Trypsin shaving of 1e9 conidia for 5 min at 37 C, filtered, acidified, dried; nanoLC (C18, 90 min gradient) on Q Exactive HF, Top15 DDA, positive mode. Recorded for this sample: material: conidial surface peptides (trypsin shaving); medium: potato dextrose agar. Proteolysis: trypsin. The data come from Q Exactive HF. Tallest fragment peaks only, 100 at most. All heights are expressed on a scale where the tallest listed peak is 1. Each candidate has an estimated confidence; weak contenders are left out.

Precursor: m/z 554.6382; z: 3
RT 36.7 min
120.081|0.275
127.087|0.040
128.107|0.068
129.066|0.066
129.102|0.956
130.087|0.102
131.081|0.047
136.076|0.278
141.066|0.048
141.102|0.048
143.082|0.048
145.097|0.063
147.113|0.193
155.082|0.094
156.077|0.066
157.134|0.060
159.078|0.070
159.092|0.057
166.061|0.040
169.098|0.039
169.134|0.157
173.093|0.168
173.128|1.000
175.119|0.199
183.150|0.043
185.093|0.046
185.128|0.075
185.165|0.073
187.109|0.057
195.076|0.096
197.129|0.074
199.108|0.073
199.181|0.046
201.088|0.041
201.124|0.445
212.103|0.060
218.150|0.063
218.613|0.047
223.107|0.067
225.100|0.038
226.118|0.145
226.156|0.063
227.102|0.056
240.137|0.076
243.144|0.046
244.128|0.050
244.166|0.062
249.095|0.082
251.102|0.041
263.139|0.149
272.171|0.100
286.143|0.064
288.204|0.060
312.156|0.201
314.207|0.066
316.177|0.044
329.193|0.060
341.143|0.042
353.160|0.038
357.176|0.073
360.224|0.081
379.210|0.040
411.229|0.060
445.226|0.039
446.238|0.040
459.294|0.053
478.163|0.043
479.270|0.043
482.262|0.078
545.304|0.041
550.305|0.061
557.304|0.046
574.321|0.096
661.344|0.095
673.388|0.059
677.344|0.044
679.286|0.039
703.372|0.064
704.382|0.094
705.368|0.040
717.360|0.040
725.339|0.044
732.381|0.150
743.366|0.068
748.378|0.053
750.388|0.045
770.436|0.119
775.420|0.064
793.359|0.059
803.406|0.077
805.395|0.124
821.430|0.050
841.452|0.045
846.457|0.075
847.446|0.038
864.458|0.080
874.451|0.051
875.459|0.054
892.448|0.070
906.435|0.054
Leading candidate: EAPRPQAAAPVDVAAAK (prob. 99%)
PTMs: none
Formula: C72H120N22O23
Error: +1.9 ppm
Share of listed intensity explained: 36%
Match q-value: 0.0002
Precursor neutral mass: 1660.893 Da
Stretches of unproven order: E1-A2, P3-A7
Peak annotations:
- y1, 147.11
- y2, 218.15
- y3 2+, 145.10
- y4, 360.22
- y5, 459.29
- y6, 574.32
- y7, 673.39
- y8, 770.44
- b2, 201.09
- b7, 750.39
- b8, 821.43
- y1-H2O, 129.10
- y1-NH3, 130.09
- y2-NH3, 201.12
- b6-H2O, 661.34
- b7-H2O, 732.38
- b8-H2O, 803.41
- b9-H2O, 874.45
- a2, 173.09
- internal AAP, 240.14
- internal PVD, 312.16
- internal DVAA, 357.18
- internal PRPQ, 479.27
- internal PVDVA, 482.26
- b9-H2O isotope, 875.46